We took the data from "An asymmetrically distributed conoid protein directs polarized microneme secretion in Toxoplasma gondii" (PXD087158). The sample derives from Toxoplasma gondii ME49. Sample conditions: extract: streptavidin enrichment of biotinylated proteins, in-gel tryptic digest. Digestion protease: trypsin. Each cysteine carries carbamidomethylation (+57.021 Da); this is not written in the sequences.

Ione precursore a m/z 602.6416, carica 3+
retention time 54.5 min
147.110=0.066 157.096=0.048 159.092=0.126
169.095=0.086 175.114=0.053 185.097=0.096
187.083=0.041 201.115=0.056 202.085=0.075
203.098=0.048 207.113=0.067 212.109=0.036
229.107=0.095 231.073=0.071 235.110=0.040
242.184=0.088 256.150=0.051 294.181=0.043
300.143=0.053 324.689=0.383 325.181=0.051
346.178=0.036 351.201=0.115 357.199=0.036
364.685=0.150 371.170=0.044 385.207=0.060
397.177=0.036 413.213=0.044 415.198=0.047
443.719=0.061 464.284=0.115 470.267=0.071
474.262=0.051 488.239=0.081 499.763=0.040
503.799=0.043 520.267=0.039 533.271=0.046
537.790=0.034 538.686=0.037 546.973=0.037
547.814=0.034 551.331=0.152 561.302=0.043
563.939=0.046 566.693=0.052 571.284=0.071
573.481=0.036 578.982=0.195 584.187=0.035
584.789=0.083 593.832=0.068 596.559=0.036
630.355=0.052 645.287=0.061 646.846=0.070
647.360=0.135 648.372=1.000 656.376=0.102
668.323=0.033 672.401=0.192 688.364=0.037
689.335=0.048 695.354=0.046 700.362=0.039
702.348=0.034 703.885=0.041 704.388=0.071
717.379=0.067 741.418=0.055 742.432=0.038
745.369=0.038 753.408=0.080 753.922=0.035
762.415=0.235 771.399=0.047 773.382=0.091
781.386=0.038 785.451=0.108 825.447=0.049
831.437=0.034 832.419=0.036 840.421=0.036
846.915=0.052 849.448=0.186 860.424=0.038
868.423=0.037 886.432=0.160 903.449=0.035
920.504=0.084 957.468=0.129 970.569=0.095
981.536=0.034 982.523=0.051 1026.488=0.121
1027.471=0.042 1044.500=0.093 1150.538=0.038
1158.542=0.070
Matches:
1) IKVEWN(deam)DASNPSLGFK - firm, 99%
Mods: deamidation on N6; Share of listed intensity explained: 43%; Cleavages seen: 11 of 15; Source protein: Acetyl-CoA carboxylase ACC1 (ACC1, S8FE00); Protein positions: 2026-2041; Precursor neutral mass: 1804.903 Da
Peak labels:
- y(2), 294.181
- y(3), 351.201
- y(4), 464.284
- y(6), 648.372
- y(6)++, 324.689
- y(7), 762.415
- y(8), 849.448
- y(11), 1150.538
- y(15)++, 846.915
- b(2), 242.184
- b(5), 656.376
- b(6), 771.399
- b(7), 886.432
- b(7)++, 443.719
- b(8), 957.468
- b(9), 1044.500
- b(10), 1158.542
- y(8)-H2O, 831.437
- y(8)-NH3, 832.419
- y(9)-NH3, 903.449
- b(7)-H2O, 868.423
- b(9)-H2O, 1026.488
- b(9)-NH3, 1027.471
- internal VEW, 415.198
- immonium W, 159.092